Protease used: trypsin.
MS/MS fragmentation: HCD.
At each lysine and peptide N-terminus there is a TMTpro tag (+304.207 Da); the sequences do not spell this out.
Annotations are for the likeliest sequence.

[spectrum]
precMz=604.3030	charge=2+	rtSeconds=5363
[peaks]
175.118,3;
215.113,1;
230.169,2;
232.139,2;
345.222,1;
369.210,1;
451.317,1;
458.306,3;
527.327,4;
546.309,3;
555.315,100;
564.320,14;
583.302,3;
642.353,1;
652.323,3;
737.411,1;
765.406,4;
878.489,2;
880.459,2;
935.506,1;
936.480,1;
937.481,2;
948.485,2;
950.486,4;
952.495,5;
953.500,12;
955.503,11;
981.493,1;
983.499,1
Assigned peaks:
mz,ion
175.118,y1
232.139,y2
345.222,y3
458.306,y4
583.302,b2
215.113,y2-NH3
527.327,y5-H3PO4
642.353,y6-H3PO4
652.323,b3-H3PO4
765.406,b4-H3PO4
878.489,b5-H3PO4
935.506,b6-H3PO4
555.315,p-H3PO4++
Rank 1: YDS[Phospho]LLGR 99%
Modifications: phosphorylation on S3; Chemical formula: C44[13C]7H84N11[15N]2O18P; Cleavages seen: 5 of 6; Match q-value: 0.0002; Neutral mass: 1206.591 Da; Order not shown by the fragments: Y1-D2